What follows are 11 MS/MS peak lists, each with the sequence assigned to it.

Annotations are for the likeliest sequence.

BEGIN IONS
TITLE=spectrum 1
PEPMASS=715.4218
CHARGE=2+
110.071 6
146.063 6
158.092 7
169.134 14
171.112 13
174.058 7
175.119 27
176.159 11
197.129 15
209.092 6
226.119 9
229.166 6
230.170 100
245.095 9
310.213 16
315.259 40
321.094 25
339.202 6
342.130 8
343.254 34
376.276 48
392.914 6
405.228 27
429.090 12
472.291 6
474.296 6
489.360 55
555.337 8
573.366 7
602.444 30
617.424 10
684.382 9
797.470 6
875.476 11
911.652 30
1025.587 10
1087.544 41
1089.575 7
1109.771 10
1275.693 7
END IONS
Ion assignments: a1 = 146.063, b1 = 174.058, intact tag = 230.170, internal PVI = 310.213, b2 = 321.094, y1 = 376.276, y2 = 489.360, y3 = 602.444, y6 = 911.652
Proposed peptide: (ac)-MM(ox)PTPVILLK(tmt), probability 0.90 or (ac)-M(ox)MPTPVILLK(tmt), probability 0.05
Mods: acetylation on the N-terminus, oxidation on M2 and a TMT 6/10/11-plex tag on K10

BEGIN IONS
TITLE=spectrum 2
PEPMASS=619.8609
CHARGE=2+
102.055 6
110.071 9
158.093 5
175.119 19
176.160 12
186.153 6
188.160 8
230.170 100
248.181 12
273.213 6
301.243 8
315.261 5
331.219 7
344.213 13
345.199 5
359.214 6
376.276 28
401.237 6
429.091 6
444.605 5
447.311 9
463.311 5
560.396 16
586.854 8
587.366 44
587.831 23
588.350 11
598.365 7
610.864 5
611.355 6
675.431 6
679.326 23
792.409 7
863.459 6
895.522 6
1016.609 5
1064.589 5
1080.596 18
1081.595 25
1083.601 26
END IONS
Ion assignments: intact tag = 230.170, b1 = 344.213, y1 = 376.276, b2 = 401.237, y2 = 447.311, y3 = 560.396, parent-H2O^2+ = 610.864, parent-NH3^2+ = 611.355, y4 = 675.431, b4 = 679.326, b5 = 792.409, b6 = 863.459, y6 = 895.522
Proposed peptide: (tmt)-NGYDLAK(tmt), probability 0.99
Mods: a TMT 6/10/11-plex tag on the N-terminus and a TMT 6/10/11-plex tag on K7

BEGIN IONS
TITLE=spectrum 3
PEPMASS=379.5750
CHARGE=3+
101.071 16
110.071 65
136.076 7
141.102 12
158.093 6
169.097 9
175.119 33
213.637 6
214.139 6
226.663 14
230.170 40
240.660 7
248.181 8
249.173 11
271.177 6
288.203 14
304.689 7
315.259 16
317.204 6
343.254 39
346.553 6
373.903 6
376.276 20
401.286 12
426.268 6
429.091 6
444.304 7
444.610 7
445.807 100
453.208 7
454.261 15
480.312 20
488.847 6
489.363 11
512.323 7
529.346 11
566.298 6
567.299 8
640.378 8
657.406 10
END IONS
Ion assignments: imm. Q = 101.071, imm. H = 110.071, y1-NH3 = 158.093, y1 = 175.119, intact tag = 230.170, b2^2+ = 240.660, y2-NH3 = 271.177, y2 = 288.203, b3^2+ = 304.689, a1 = 315.259, b1 = 343.254, parent-NH3^3+ = 373.903, y3 = 401.286, b2 = 480.312, y4-NH3 = 512.323, y4 = 529.346, y5-NH3 = 640.378, y5 = 657.406
Proposed peptide: (tmt)-IHQQIIR, probability 0.99
Mods: a TMT 6/10/11-plex tag on the N-terminus

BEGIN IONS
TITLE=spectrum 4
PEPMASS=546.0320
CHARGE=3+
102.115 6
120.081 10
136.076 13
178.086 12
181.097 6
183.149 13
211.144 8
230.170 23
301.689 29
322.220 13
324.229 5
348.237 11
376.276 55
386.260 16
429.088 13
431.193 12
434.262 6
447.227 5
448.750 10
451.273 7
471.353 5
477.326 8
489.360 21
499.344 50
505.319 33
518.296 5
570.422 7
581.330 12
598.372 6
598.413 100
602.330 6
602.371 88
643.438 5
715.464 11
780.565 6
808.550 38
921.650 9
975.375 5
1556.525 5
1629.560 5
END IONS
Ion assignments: internal PI-CO = 183.149, internal PI = 211.144, intact tag = 230.170, y3^2+ = 301.689, internal PIL = 324.229, y1 = 376.276, b2 = 386.260, a3 = 471.353, b3 = 499.344, y2 = 505.319, a4 = 570.422, b4 = 598.413, y3 = 602.371, b6 = 808.550
Proposed peptide: (tmt)-GVLVPILLPEK(tmt), probability 0.99
Mods: a TMT 6/10/11-plex tag on the N-terminus and a TMT 6/10/11-plex tag on K11

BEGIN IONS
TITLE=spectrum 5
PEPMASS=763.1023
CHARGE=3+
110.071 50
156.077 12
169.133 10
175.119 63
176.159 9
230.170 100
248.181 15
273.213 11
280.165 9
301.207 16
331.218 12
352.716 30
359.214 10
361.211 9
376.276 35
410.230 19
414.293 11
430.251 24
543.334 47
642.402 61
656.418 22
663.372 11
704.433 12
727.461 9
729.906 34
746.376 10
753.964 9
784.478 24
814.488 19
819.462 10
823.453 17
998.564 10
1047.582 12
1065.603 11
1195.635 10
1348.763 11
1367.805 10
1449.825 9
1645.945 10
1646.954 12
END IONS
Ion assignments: y1 = 175.119, intact tag = 230.170, a1 = 273.213, b1 = 301.207, y4^2+ = 352.716, y5^2+ = 410.230, b2 = 430.251, b3 = 543.334, b4 = 642.402, y4 = 704.433, y13^2+ = 823.453
Proposed peptide: (tmt)-AEIVPVTTTVLDDK(tmt)GDR, probability 0.99
Mods: a TMT 6/10/11-plex tag on the N-terminus and a TMT 6/10/11-plex tag on K14

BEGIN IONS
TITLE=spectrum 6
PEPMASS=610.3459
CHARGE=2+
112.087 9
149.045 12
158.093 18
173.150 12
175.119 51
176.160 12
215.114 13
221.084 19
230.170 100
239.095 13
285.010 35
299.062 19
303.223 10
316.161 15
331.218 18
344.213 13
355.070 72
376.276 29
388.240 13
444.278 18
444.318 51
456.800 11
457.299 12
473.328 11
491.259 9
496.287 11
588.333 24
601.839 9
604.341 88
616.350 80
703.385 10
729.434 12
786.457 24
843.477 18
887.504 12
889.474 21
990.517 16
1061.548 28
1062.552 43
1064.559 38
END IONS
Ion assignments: imm. R-NH3 = 112.087, y1-NH3 = 158.093, y1 = 175.119, y2-NH3 = 215.114, intact tag = 230.170, a1 = 303.223, y3-NH3 = 316.161, b1 = 331.218, b2 = 388.240, a3 = 473.328, y5 = 491.259, y6 = 604.341, b4 = 616.350, b5 = 729.434, b6 = 786.457, b7 = 887.504, y9 = 889.474
Proposed peptide: (tmt)-TGIDLGTTGR, probability 0.99
Mods: a TMT 6/10/11-plex tag on the N-terminus

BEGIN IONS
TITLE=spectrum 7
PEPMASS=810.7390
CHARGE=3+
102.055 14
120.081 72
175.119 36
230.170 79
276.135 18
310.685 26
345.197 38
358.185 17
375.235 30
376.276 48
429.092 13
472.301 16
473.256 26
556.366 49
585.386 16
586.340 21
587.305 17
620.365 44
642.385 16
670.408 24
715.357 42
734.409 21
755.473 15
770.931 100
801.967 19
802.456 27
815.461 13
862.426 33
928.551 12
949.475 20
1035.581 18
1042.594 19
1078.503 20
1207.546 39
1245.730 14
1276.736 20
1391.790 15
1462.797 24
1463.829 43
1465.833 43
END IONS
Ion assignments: imm. E = 102.055, imm. F = 120.081, intact tag = 230.170, y3^2+ = 310.685, b1 = 345.197, y1 = 376.276, y3-CH4SO = 556.366, b4 = 587.305, y3 = 620.365, y4-CH4SO = 670.408, b5 = 715.357, y4 = 734.409, b6 = 862.426, b8 = 1078.503, b9 = 1207.546
Proposed peptide: (tmt)-DGGQQFSEEFQTLNPM(ox)K(tmt), probability 0.99
Mods: a TMT 6/10/11-plex tag on the N-terminus, oxidation on M16 and a TMT 6/10/11-plex tag on K17

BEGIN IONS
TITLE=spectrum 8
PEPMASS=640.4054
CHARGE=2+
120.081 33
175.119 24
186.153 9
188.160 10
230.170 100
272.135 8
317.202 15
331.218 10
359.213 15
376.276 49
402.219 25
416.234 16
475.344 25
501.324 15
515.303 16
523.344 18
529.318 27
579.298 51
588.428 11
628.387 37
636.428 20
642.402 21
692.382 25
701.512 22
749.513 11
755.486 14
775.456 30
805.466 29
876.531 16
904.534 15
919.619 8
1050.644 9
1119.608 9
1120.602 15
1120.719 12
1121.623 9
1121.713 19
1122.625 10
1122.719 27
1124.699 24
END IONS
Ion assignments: imm. F = 120.081, intact tag = 230.170, b1 = 317.202, y1 = 376.276, y2 = 475.344, b3 = 579.298, y3 = 588.428, b4 = 692.382, y4 = 701.512, b5 = 805.466, b6 = 904.534
Proposed peptide: (tmt)-SFDLLVK(tmt), probability 0.99
Mods: a TMT 6/10/11-plex tag on the N-terminus and a TMT 6/10/11-plex tag on K7

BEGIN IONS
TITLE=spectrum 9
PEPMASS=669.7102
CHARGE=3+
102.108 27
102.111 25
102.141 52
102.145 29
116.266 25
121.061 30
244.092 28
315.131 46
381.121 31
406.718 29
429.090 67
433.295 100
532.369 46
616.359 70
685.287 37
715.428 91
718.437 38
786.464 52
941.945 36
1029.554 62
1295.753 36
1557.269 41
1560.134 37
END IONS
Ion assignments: internal AQD = 315.131, y2 = 433.295, y3 = 532.369, b4 = 616.359, b5 = 715.428, y5 = 718.437, b6 = 786.464, b8 = 1029.554
Proposed peptide: (tmt)-SAVEVAQDIFDAVGK(tmt), probability 0.99
Mods: a TMT 6/10/11-plex tag on the N-terminus and a TMT 6/10/11-plex tag on K15

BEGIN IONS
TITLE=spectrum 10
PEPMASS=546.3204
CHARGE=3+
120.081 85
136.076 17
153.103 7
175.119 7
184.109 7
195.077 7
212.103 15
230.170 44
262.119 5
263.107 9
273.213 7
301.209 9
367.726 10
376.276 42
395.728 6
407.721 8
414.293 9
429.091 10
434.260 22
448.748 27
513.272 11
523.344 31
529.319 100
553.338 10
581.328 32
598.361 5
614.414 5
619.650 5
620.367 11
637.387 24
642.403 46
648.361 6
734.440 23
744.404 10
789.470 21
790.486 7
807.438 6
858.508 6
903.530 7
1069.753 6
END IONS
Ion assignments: imm. F = 120.081, internal NP-CO = 184.109, internal NP = 212.103, intact tag = 230.170, internal FN = 262.119, a1 = 273.213, b1 = 301.209, y4^2+ = 367.726, y1 = 376.276, b2 = 414.293, y2 = 523.344, b3 = 529.319, y3-NH3 = 620.367, y3 = 637.387, b4 = 642.403, y4 = 734.440, b5 = 789.470
Proposed peptide: (tmt)-AIDLFNPNFK(tmt), probability 0.99
Mods: a TMT 6/10/11-plex tag on the N-terminus and a TMT 6/10/11-plex tag on K10

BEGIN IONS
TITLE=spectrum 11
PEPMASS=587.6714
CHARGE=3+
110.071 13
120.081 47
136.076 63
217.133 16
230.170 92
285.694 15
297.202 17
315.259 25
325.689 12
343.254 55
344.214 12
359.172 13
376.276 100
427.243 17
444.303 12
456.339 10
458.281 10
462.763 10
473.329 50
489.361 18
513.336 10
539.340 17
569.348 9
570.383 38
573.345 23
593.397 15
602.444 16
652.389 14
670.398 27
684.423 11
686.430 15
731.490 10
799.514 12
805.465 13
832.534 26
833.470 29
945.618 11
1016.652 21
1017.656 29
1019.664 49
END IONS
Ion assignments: imm. F = 120.081, imm. Y = 136.076, intact tag = 230.170, y3^2+ = 285.694, a1 = 315.259, b1 = 343.254, internal PFN = 359.172, y1 = 376.276, y2 = 473.329, b3 = 569.348, y3 = 570.383, b4-H2O = 652.389, b4 = 670.398, y4 = 684.423
Proposed peptide: (tmt)-IPETYPFNPPK(tmt), probability 0.99
Mods: a TMT 6/10/11-plex tag on the N-terminus and a TMT 6/10/11-plex tag on K11

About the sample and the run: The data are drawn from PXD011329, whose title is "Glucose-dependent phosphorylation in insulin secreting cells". The sample analysed here came from Rattus norvegicus. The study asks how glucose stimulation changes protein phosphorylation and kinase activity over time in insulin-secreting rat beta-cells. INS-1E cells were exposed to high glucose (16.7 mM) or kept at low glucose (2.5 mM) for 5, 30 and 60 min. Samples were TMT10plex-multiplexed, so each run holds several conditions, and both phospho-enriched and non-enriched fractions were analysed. Digest: trypsin. Tandem mass spectra were obtained on LTQ Orbitrap Elite.